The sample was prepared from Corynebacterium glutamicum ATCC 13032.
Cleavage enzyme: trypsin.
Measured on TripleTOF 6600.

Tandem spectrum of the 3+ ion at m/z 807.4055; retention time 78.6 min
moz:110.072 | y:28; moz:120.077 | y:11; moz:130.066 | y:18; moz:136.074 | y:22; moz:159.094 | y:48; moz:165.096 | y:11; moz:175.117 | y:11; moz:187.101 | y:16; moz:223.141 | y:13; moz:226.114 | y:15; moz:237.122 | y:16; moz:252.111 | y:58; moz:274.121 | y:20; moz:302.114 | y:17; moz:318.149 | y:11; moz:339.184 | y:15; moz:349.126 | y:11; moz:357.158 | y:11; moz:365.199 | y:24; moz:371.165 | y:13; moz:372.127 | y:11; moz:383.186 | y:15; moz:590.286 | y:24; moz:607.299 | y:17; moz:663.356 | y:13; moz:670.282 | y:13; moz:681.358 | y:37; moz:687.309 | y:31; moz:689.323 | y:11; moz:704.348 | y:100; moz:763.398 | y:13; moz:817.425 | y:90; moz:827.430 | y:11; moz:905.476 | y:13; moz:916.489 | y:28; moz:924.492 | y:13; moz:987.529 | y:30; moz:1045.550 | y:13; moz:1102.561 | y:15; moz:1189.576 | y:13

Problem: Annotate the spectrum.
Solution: 175.117 (y1), 607.299 (y5), 704.348 (y6), 916.489 (y8), 987.529 (y9), 1102.561 (y10), 1189.576 (y11), 252.111 (b3), 365.199 (b4), 817.425 (b9), 1045.550 (b11), 687.309 (y6-NH3), 302.114 (int. DW), 110.072 (immonium H), 159.094 (immonium W)

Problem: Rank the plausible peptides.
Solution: GGHIPGAINLDWSDAVLPNGNFR
Chance of being right: 99%
Close rivals: none found

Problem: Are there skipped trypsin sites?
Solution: Zero missed sites.

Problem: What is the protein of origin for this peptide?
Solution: Thiosulfate sulfurtransferase (thtR, P71121), residues 204 to 226.